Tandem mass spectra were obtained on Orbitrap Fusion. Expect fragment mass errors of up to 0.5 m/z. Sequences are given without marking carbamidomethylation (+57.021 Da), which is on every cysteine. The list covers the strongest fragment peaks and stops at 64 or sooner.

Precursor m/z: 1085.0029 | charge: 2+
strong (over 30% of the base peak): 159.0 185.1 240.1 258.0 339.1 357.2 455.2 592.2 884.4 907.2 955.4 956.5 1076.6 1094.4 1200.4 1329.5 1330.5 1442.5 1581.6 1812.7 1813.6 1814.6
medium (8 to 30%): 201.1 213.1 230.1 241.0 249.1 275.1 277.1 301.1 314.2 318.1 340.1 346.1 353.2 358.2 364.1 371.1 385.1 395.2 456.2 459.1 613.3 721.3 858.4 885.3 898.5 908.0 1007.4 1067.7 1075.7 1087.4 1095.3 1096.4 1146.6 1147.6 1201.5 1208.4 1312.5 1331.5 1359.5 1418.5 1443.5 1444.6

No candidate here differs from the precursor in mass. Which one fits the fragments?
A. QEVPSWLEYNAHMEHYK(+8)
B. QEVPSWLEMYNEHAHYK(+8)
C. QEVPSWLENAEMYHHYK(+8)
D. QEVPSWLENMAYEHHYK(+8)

D - QEVPSWLENMAYEHHYK(+8). Matched b and y ions stand at 11 for A, 11 for B, 12 for C and 15 for D.

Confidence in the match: 98%
Explained peaks:
m/z 159.0: immonium W
m/z 230.1: a2
m/z 240.1: b2-H2O
m/z 258.0: b2
m/z 301.1: y2-NH3
m/z 318.1: y2
m/z 339.1: b3-H2O
m/z 357.2: b3
m/z 455.2: y3
m/z 592.2: y4
m/z 721.3: y5
m/z 858.4: y13²⁺
m/z 884.4: y6
m/z 885.3: y6 iso1
m/z 907.2: y14²⁺
m/z 955.4: y7
m/z 1075.7: p-H2O²⁺
m/z 1200.4: y9
m/z 1201.5: y9 iso1
m/z 1312.5: y10-NH3
m/z 1329.5: y10
m/z 1330.5: y10 iso1
m/z 1442.5: y11
m/z 1443.5: y11 iso1
m/z 1812.7: y14
m/z 1813.6: y14 iso1